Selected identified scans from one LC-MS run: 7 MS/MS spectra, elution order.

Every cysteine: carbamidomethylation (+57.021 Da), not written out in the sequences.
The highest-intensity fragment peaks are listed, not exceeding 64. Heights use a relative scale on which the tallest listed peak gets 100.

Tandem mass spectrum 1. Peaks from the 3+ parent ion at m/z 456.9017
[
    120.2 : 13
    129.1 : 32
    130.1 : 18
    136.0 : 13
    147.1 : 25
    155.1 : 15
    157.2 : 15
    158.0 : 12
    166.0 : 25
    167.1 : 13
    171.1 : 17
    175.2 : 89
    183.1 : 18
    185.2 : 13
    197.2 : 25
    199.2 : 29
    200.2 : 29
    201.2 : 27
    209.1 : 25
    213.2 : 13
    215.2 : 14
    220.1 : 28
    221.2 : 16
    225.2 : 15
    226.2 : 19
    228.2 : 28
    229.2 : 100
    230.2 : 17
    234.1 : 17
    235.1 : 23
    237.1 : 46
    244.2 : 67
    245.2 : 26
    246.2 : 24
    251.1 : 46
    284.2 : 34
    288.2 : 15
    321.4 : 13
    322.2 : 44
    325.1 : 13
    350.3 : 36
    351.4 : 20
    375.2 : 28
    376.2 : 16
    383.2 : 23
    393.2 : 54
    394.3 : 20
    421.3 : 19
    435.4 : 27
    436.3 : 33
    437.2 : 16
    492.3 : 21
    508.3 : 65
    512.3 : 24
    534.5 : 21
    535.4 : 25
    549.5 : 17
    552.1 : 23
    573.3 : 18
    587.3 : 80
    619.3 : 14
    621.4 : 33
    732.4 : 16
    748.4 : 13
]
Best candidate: VHPGEVELDFAR (99%)
Formula: C61H93N17O19; Measured neutral mass: 1367.683 Da
Peak labels:
[
    120.2 : 13 "F immonium"
    129.1 : 32 "?"
    130.1 : 18 "?"
    136.0 : 13 "?"
    147.1 : 25 "?"
    155.1 : 15 "?"
    157.2 : 15 "y1-H2O"
    158.0 : 12 "?"
    166.0 : 25 "?"
    167.1 : 13 "?"
    171.1 : 17 "?"
    175.2 : 89 "y1"
    183.1 : 18 "?"
    185.2 : 13 "?"
    197.2 : 25 "?"
    199.2 : 29 "?"
    200.2 : 29 "?"
    201.2 : 27 "?"
    209.1 : 25 "?"
    213.2 : 13 "?"
    215.2 : 14 "?"
    220.1 : 28 "?"
    221.2 : 16 "?"
    225.2 : 15 "?"
    226.2 : 19 "?"
    228.2 : 28 "y2-H2O"
    229.2 : 100 "y2-NH3"
    230.2 : 17 "?"
    234.1 : 17 "?"
    235.1 : 23 "?"
    237.1 : 46 "b2"
    244.2 : 67 "?"
    245.2 : 26 "?"
    246.2 : 24 "y2"
    251.1 : 46 "?"
    284.2 : 34 "?"
    288.2 : 15 "?"
    321.4 : 13 "?"
    322.2 : 44 "?"
    325.1 : 13 "?"
    350.3 : 36 "?"
    351.4 : 20 "?"
    375.2 : 28 "?"
    376.2 : 16 "?"
    383.2 : 23 "?"
    393.2 : 54 "y3"
    394.3 : 20 "y3 13C"
    421.3 : 19 "?"
    435.4 : 27 "?"
    436.3 : 33 "?"
    437.2 : 16 "?"
    492.3 : 21 "a5"
    508.3 : 65 "y4"
    512.3 : 24 "?"
    534.5 : 21 "?"
    535.4 : 25 "?"
    549.5 : 17 "?"
    552.1 : 23 "?"
    573.3 : 18 "?"
    587.3 : 80 "?"
    619.3 : 14 "b6"
    621.4 : 33 "y5"
    732.4 : 16 "?"
    748.4 : 13 "b7"
]

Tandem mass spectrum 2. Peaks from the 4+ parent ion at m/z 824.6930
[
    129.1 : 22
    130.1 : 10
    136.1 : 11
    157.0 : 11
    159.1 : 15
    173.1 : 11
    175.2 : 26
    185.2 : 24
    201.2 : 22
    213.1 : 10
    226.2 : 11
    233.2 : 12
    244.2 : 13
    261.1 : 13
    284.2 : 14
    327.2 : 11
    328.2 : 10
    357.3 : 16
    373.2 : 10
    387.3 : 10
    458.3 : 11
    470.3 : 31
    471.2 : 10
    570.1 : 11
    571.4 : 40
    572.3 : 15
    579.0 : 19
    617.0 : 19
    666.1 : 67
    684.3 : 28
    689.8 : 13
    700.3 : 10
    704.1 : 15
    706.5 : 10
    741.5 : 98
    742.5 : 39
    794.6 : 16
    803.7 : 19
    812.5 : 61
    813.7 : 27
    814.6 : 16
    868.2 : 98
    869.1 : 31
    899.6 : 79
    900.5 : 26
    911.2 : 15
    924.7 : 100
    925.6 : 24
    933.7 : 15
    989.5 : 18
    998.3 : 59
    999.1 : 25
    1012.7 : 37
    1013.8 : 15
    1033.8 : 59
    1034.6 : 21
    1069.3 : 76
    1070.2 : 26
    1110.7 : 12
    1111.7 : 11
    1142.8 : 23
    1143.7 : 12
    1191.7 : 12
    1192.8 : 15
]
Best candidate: LSTLATGHTGIRPQTAELM[Oxidation]AAM[Oxidation]LSAGITPVVR (99%)
Formula: C141H243N41O45S2; Measured neutral mass: 3294.743 Da
Peak labels:
[
    129.1 : 22 "?"
    130.1 : 10 "?"
    136.1 : 11 "?"
    157.0 : 11 "?"
    159.1 : 15 "?"
    173.1 : 11 "a2"
    175.2 : 26 "y1"
    185.2 : 24 "?"
    201.2 : 22 "b2"
    213.1 : 10 "?"
    226.2 : 11 "?"
    233.2 : 12 "?"
    244.2 : 13 "?"
    261.1 : 13 "?"
    284.2 : 14 "b3-H2O"
    327.2 : 11 "?"
    328.2 : 10 "?"
    357.3 : 16 "?"
    373.2 : 10 "y3"
    387.3 : 10 "a4"
    458.3 : 11 "?"
    470.3 : 31 "y4"
    471.2 : 10 "y4 13C"
    570.1 : 11 "?"
    571.4 : 40 "y5"
    572.3 : 15 "y5 13C"
    579.0 : 19 "?"
    617.0 : 19 "b18^3+"
    666.1 : 67 "b19^3+"
    684.3 : 28 "?"
    689.8 : 13 "?"
    700.3 : 10 "?"
    704.1 : 15 "?"
    706.5 : 10 "?"
    741.5 : 98 "y7"
    742.5 : 39 "y7 13C"
    794.6 : 16 "b16-H2O^2+ or y8-H2O"
    803.7 : 19 "b16^2+"
    812.5 : 61 "y8"
    813.7 : 27 "y8 13C"
    814.6 : 16 "?"
    868.2 : 98 "b17^2+"
    869.1 : 31 "?"
    899.6 : 79 "y9"
    900.5 : 26 "y9 13C"
    911.2 : 15 "?"
    924.7 : 100 "b18^2+"
    925.6 : 24 "?"
    933.7 : 15 "?"
    989.5 : 18 "?"
    998.3 : 59 "b19^2+"
    999.1 : 25 "?"
    1012.7 : 37 "y10"
    1013.8 : 15 "y10 13C"
    1033.8 : 59 "b20^2+"
    1034.6 : 21 "?"
    1069.3 : 76 "b21^2+"
    1070.2 : 26 "?"
    1110.7 : 12 "?"
    1111.7 : 11 "?"
    1142.8 : 23 "b22^2+"
    1143.7 : 12 "?"
    1191.7 : 12 "b12-NH3"
    1192.8 : 15 "?"
]

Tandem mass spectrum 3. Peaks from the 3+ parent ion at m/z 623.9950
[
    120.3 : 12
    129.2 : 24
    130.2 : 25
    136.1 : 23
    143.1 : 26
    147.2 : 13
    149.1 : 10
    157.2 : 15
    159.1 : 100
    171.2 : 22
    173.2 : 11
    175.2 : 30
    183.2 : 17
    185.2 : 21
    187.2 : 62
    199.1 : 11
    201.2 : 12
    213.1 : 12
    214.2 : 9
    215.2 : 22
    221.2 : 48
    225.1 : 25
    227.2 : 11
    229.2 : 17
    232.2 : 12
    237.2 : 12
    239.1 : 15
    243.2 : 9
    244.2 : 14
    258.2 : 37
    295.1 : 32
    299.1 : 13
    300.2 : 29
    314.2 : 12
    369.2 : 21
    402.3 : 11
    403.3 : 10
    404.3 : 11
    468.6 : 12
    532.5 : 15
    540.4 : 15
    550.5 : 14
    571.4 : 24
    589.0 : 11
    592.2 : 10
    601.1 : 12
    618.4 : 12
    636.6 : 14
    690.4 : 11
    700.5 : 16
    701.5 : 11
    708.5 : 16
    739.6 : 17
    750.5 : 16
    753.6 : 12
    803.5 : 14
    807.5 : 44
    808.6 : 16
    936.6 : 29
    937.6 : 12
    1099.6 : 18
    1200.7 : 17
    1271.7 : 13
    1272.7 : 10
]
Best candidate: SVAVEIATYEGPIHLDR (99%)
Formula: C83H132N22O27; Measured neutral mass: 1868.963 Da
Peak labels:
[
    120.3 : 12 "?"
    129.2 : 24 "?"
    130.2 : 25 "?"
    136.1 : 23 "Y immonium"
    143.1 : 26 "?"
    147.2 : 13 "?"
    149.1 : 10 "?"
    157.2 : 15 "y1-H2O"
    159.1 : 100 "a2"
    171.2 : 22 "?"
    173.2 : 11 "?"
    175.2 : 30 "y1"
    183.2 : 17 "?"
    185.2 : 21 "?"
    187.2 : 62 "b2"
    199.1 : 11 "?"
    201.2 : 12 "?"
    213.1 : 12 "?"
    214.2 : 9 "?"
    215.2 : 22 "?"
    221.2 : 48 "?"
    225.1 : 25 "?"
    227.2 : 11 "?"
    229.2 : 17 "?"
    232.2 : 12 "?"
    237.2 : 12 "?"
    239.1 : 15 "?"
    243.2 : 9 "?"
    244.2 : 14 "?"
    258.2 : 37 "b3"
    295.1 : 32 "?"
    299.1 : 13 "?"
    300.2 : 29 "?"
    314.2 : 12 "?"
    369.2 : 21 "?"
    402.3 : 11 "?"
    403.3 : 10 "y3"
    404.3 : 11 "y7^2+"
    468.6 : 12 "?"
    532.5 : 15 "b10^2+"
    540.4 : 15 "y4"
    550.5 : 14 "y9^2+"
    571.4 : 24 "a6"
    589.0 : 11 "?"
    592.2 : 10 "?"
    601.1 : 12 "y10^2+"
    618.4 : 12 "?"
    636.6 : 14 "y11^2+"
    690.4 : 11 "?"
    700.5 : 16 "?"
    701.5 : 11 "?"
    708.5 : 16 "?"
    739.6 : 17 "?"
    750.5 : 16 "y6"
    753.6 : 12 "?"
    803.5 : 14 "?"
    807.5 : 44 "y7"
    808.6 : 16 "y7 13C"
    936.6 : 29 "y8"
    937.6 : 12 "y8 13C"
    1099.6 : 18 "y9"
    1200.7 : 17 "y10"
    1271.7 : 13 "y11"
    1272.7 : 10 "y11 13C"
]

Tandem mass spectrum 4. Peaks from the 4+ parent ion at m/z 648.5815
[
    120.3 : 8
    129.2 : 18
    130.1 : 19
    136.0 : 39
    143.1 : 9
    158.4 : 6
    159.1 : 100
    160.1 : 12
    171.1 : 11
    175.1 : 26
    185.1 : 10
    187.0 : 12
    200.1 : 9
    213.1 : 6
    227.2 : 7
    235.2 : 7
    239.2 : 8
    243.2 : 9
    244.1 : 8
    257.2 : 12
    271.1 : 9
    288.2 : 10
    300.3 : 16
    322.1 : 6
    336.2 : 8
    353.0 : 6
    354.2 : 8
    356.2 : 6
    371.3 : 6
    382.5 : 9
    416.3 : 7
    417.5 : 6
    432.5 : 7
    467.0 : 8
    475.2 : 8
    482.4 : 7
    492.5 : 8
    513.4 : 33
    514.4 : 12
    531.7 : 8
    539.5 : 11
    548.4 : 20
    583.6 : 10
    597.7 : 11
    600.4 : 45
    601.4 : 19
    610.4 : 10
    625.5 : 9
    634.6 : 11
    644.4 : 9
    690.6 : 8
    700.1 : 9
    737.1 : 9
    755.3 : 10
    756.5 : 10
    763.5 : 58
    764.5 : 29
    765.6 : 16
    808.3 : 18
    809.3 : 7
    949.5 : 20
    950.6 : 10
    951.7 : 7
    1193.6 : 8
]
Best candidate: HTDQKWGELVYDGLWYSPLKR (99%)
Formula: C121H175N31O33; Measured neutral mass: 2590.297 Da
Peak labels:
[
    120.3 : 8 "b2^2+"
    129.2 : 18 "?"
    130.1 : 19 "?"
    136.0 : 39 "Y immonium"
    143.1 : 9 "?"
    158.4 : 6 "?"
    159.1 : 100 "W immonium"
    160.1 : 12 "?"
    171.1 : 11 "?"
    175.1 : 26 "y1"
    185.1 : 10 "?"
    187.0 : 12 "?"
    200.1 : 9 "?"
    213.1 : 6 "?"
    227.2 : 7 "?"
    235.2 : 7 "?"
    239.2 : 8 "b2"
    243.2 : 9 "?"
    244.1 : 8 "?"
    257.2 : 12 "y4^2+"
    271.1 : 9 "?"
    288.2 : 10 "?"
    300.3 : 16 "?"
    322.1 : 6 "?"
    336.2 : 8 "b3-H2O"
    353.0 : 6 "?"
    354.2 : 8 "b3"
    356.2 : 6 "?"
    371.3 : 6 "?"
    382.5 : 9 "y6^2+"
    416.3 : 7 "y3"
    417.5 : 6 "?"
    432.5 : 7 "?"
    467.0 : 8 "?"
    475.2 : 8 "y7^2+"
    482.4 : 7 "?"
    492.5 : 8 "?"
    513.4 : 33 "y4"
    514.4 : 12 "y4 13C"
    531.7 : 8 "?"
    539.5 : 11 "?"
    548.4 : 20 "b9^2+ or b14^3+"
    583.6 : 10 "?"
    597.7 : 11 "b10^2+"
    600.4 : 45 "y5"
    601.4 : 19 "y5 13C"
    610.4 : 10 "b5 or b15^3+"
    625.5 : 9 "?"
    634.6 : 11 "?"
    644.4 : 9 "prec-H2O^4+"
    690.6 : 8 "?"
    700.1 : 9 "?"
    737.1 : 9 "b12^2+"
    755.3 : 10 "?"
    756.5 : 10 "?"
    763.5 : 58 "y6"
    764.5 : 29 "y6 13C"
    765.6 : 16 "?"
    808.3 : 18 "?"
    809.3 : 7 "?"
    949.5 : 20 "y7"
    950.6 : 10 "y7 13C"
    951.7 : 7 "?"
    1193.6 : 8 "?"
]

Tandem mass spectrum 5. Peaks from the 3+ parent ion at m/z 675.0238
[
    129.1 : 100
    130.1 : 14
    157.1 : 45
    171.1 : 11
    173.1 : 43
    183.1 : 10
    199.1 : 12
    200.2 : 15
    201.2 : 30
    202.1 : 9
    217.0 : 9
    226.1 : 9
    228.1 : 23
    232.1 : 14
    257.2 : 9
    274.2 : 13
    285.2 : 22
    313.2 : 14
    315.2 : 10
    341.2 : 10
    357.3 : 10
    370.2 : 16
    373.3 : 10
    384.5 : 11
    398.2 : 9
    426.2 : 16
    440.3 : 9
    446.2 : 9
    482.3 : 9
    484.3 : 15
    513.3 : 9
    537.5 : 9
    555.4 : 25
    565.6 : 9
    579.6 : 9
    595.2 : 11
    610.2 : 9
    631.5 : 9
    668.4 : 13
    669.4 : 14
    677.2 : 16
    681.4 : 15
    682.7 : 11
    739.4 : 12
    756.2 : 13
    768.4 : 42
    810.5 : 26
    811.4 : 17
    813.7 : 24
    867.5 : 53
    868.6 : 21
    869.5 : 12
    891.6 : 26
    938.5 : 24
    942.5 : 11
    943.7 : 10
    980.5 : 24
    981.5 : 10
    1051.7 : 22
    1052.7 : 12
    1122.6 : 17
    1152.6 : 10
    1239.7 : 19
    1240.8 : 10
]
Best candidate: GVAGIDGTISTAIGAALAHDGR (99%)
Formula: C85H143N27O30; Measured neutral mass: 2022.050 Da
Peak labels:
[
    129.1 : 100 "a2"
    130.1 : 14 "?"
    157.1 : 45 "b2"
    171.1 : 11 "?"
    173.1 : 43 "?"
    183.1 : 10 "?"
    199.1 : 12 "?"
    200.2 : 15 "a3"
    201.2 : 30 "?"
    202.1 : 9 "?"
    217.0 : 9 "?"
    226.1 : 9 "?"
    228.1 : 23 "b3"
    232.1 : 14 "y2"
    257.2 : 9 "a4 or b6^2+"
    274.2 : 13 "?"
    285.2 : 22 "b4"
    313.2 : 14 "?"
    315.2 : 10 "?"
    341.2 : 10 "?"
    357.3 : 10 "?"
    370.2 : 16 "?"
    373.3 : 10 "?"
    384.5 : 11 "?"
    398.2 : 9 "b5"
    426.2 : 16 "?"
    440.3 : 9 "?"
    446.2 : 9 "?"
    482.3 : 9 "?"
    484.3 : 15 "y4"
    513.3 : 9 "b6"
    537.5 : 9 "?"
    555.4 : 25 "y5"
    565.6 : 9 "?"
    579.6 : 9 "?"
    595.2 : 11 "?"
    610.2 : 9 "?"
    631.5 : 9 "?"
    668.4 : 13 "y6"
    669.4 : 14 "?"
    677.2 : 16 "y14^2+"
    681.4 : 15 "?"
    682.7 : 11 "?"
    739.4 : 12 "y7"
    756.2 : 13 "y16^2+"
    768.4 : 42 "?"
    810.5 : 26 "y8"
    811.4 : 17 "y8 13C"
    813.7 : 24 "y17^2+"
    867.5 : 53 "y9"
    868.6 : 21 "y9 13C"
    869.5 : 12 "?"
    891.6 : 26 "?"
    938.5 : 24 "?"
    942.5 : 11 "?"
    943.7 : 10 "?"
    980.5 : 24 "y10"
    981.5 : 10 "y10 13C"
    1051.7 : 22 "y11"
    1052.7 : 12 "y11 13C"
    1122.6 : 17 "?"
    1152.6 : 10 "y12"
    1239.7 : 19 "y13"
    1240.8 : 10 "y13 13C"
]

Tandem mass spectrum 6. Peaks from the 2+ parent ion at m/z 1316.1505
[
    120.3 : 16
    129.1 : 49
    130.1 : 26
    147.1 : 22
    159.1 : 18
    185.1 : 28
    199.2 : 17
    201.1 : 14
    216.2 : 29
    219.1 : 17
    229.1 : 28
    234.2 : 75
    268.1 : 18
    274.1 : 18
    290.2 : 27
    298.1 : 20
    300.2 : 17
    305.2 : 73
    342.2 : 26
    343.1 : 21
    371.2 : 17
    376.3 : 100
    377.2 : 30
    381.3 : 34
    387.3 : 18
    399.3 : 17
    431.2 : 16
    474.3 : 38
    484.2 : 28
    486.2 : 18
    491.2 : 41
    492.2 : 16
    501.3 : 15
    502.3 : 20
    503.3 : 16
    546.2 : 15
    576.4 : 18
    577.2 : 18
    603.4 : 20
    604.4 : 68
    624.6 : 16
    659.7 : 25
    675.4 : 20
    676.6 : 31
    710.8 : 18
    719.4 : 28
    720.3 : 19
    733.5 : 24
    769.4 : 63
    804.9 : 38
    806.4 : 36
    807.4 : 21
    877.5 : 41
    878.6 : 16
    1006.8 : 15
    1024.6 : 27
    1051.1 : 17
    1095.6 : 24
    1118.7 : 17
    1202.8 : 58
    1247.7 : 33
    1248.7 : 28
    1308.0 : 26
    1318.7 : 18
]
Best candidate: LDLSQYRELEAFAAFASDLDAASK (99%)
Formula: C117H179N29O40; Measured neutral mass: 2630.286 Da
Peak labels:
[
    120.3 : 16 "?"
    129.1 : 49 "y1-H2O"
    130.1 : 26 "?"
    147.1 : 22 "y1"
    159.1 : 18 "?"
    185.1 : 28 "?"
    199.2 : 17 "?"
    201.1 : 14 "a2"
    216.2 : 29 "y2-H2O"
    219.1 : 17 "?"
    229.1 : 28 "b2"
    234.2 : 75 "y2"
    268.1 : 18 "?"
    274.1 : 18 "?"
    290.2 : 27 "?"
    298.1 : 20 "?"
    300.2 : 17 "?"
    305.2 : 73 "y3"
    342.2 : 26 "b3"
    343.1 : 21 "?"
    371.2 : 17 "?"
    376.3 : 100 "y4"
    377.2 : 30 "y4 13C"
    381.3 : 34 "?"
    387.3 : 18 "?"
    399.3 : 17 "?"
    431.2 : 16 "?"
    474.3 : 38 "y5-NH3"
    484.2 : 28 "?"
    486.2 : 18 "?"
    491.2 : 41 "y5"
    492.2 : 16 "y5 13C"
    501.3 : 15 "?"
    502.3 : 20 "?"
    503.3 : 16 "?"
    546.2 : 15 "?"
    576.4 : 18 "?"
    577.2 : 18 "?"
    603.4 : 20 "?"
    604.4 : 68 "y6"
    624.6 : 16 "?"
    659.7 : 25 "?"
    675.4 : 20 "?"
    676.6 : 31 "?"
    710.8 : 18 "?"
    719.4 : 28 "y7"
    720.3 : 19 "b6"
    733.5 : 24 "b12^2+"
    769.4 : 63 "b13^2+"
    804.9 : 38 "y16-H2O^2+ or b14^2+"
    806.4 : 36 "y8"
    807.4 : 21 "y8 13C"
    877.5 : 41 "y9"
    878.6 : 16 "?"
    1006.8 : 15 "?"
    1024.6 : 27 "y10"
    1051.1 : 17 "?"
    1095.6 : 24 "y11"
    1118.7 : 17 "b9"
    1202.8 : 58 "?"
    1247.7 : 33 "b10"
    1248.7 : 28 "b10 13C"
    1308.0 : 26 "?"
    1318.7 : 18 "b11"
]

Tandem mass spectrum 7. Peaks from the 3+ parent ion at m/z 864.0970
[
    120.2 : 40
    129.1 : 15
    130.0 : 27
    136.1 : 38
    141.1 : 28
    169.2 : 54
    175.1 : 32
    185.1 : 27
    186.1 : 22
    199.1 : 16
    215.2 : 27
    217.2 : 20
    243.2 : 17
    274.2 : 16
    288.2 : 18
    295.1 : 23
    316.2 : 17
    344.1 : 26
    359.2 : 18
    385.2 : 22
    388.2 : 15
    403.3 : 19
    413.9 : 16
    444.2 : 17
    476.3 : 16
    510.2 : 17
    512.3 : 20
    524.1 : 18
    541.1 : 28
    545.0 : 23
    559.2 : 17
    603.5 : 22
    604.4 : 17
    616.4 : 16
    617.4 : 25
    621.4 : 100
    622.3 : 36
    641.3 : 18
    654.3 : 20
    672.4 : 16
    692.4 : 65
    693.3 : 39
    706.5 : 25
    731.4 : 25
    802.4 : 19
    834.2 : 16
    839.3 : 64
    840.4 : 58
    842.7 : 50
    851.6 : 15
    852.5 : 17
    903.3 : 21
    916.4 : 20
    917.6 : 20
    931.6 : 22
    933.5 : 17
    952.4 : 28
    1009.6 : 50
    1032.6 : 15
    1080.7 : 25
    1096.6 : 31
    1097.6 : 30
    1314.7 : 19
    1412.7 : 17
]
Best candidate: LVDDNGGVYFVPAFSGLFAPYWR (99%)
Formula: C126H172N28O32; Measured neutral mass: 2589.269 Da
Peak labels:
[
    120.2 : 40 "F immonium"
    129.1 : 15 "?"
    130.0 : 27 "?"
    136.1 : 38 "Y immonium"
    141.1 : 28 "?"
    169.2 : 54 "?"
    175.1 : 32 "y1"
    185.1 : 27 "a2"
    186.1 : 22 "?"
    199.1 : 16 "?"
    215.2 : 27 "?"
    217.2 : 20 "?"
    243.2 : 17 "?"
    274.2 : 16 "?"
    288.2 : 18 "?"
    295.1 : 23 "?"
    316.2 : 17 "?"
    344.1 : 26 "?"
    359.2 : 18 "?"
    385.2 : 22 "?"
    388.2 : 15 "?"
    403.3 : 19 "?"
    413.9 : 16 "?"
    444.2 : 17 "?"
    476.3 : 16 "?"
    510.2 : 17 "?"
    512.3 : 20 "?"
    524.1 : 18 "?"
    541.1 : 28 "?"
    545.0 : 23 "?"
    559.2 : 17 "?"
    603.5 : 22 "?"
    604.4 : 17 "?"
    616.4 : 16 "?"
    617.4 : 25 "?"
    621.4 : 100 "y4"
    622.3 : 36 "y4 13C"
    641.3 : 18 "?"
    654.3 : 20 "b7-NH3"
    672.4 : 16 "?"
    692.4 : 65 "y5"
    693.3 : 39 "?"
    706.5 : 25 "y12^2+"
    731.4 : 25 "?"
    802.4 : 19 "?"
    834.2 : 16 "?"
    839.3 : 64 "y6"
    840.4 : 58 "?"
    842.7 : 50 "?"
    851.6 : 15 "?"
    852.5 : 17 "?"
    903.3 : 21 "?"
    916.4 : 20 "b9-NH3"
    917.6 : 20 "?"
    931.6 : 22 "?"
    933.5 : 17 "b9"
    952.4 : 28 "?"
    1009.6 : 50 "y8"
    1032.6 : 15 "?"
    1080.7 : 25 "?"
    1096.6 : 31 "y9"
    1097.6 : 30 "?"
    1314.7 : 19 "y11"
    1412.7 : 17 "?"
]

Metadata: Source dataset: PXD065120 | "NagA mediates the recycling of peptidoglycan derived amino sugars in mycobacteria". Source organism: Mycolicibacterium smegmatis. Cleavage enzyme: trypsin. Which instrument? Orbitrap Fusion. The fragment scans are low resolution (about ±0.5 m/z).